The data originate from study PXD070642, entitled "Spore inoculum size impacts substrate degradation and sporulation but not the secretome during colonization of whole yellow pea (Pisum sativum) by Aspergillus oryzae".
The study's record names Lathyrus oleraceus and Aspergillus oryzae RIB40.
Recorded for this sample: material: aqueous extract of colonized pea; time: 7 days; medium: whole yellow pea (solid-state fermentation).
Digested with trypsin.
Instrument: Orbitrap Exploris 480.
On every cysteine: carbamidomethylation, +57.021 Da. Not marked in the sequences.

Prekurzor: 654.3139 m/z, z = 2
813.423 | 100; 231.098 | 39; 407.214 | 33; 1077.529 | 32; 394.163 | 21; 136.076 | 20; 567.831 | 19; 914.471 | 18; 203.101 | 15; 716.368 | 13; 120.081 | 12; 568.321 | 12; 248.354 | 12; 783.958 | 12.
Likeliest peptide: TEYTPGQLQDR - 90%
PTMs: none | Formula: C55H86N16O21 | Calculated monoisotopic mass: 1306.6153 Da | Mass error: -1.6 ppm | Share of listed intensity explained: 81% | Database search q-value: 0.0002 | Protein match: Beta-cyclopiazonate dehydrogenase (cpaO, Q2UG11) | Taxon: Aspergillus oryzae | Measured neutral mass: 1306.613 Da
Fragment ions: 716.37 -> y6; 813.42 -> y7; 407.21 -> y7++; 914.47 -> y8; 1077.53 -> y9; 231.10 -> b2; 394.16 -> b3; 203.10 -> a2; 136.08 -> imm. Y